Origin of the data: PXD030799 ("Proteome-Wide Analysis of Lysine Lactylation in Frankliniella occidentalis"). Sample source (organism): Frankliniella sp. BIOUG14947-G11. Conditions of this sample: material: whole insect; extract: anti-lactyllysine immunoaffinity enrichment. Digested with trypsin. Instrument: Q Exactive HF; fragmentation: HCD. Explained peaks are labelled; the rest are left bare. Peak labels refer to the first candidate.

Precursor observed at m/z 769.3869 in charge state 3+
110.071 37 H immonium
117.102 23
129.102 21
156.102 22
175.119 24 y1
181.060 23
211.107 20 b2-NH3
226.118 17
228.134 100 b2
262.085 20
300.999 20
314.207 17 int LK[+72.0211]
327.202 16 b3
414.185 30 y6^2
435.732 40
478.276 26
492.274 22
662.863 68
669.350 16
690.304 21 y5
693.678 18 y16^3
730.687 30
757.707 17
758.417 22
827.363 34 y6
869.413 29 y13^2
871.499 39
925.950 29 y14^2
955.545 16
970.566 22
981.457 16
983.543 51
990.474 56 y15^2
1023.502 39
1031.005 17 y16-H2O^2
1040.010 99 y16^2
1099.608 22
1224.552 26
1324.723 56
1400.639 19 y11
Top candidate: VQVELK[+72.0211]HTVEMLHEEQER
Match confidence: very low, 35%
Other candidates: another sequence or form [medium, 65%]
Measured neutral mass: 2305.139 Da